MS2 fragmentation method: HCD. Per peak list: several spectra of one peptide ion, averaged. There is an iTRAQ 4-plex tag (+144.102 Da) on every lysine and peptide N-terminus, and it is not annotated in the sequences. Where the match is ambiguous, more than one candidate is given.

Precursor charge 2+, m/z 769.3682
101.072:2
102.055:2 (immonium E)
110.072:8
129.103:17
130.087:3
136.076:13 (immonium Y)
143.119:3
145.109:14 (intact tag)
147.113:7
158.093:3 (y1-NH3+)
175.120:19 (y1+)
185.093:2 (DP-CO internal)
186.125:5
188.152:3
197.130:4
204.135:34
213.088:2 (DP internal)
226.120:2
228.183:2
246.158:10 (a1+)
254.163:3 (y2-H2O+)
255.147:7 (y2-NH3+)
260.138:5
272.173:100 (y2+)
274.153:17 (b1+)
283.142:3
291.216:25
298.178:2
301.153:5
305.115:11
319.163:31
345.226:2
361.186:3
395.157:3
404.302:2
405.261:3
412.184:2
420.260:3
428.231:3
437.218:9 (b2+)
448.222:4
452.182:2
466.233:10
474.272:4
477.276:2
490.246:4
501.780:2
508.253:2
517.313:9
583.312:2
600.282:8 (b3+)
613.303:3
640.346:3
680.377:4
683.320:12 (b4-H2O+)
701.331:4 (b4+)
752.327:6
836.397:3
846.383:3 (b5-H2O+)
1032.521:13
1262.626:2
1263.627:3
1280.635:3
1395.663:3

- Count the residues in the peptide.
  Length: 11 residues.

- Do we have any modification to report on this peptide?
  Modifications to report: none.

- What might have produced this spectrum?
  1) EYYTYSSIDPR [secure]

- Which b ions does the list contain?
  b1, b2, b3 and b4.

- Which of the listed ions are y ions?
  y1 and y2.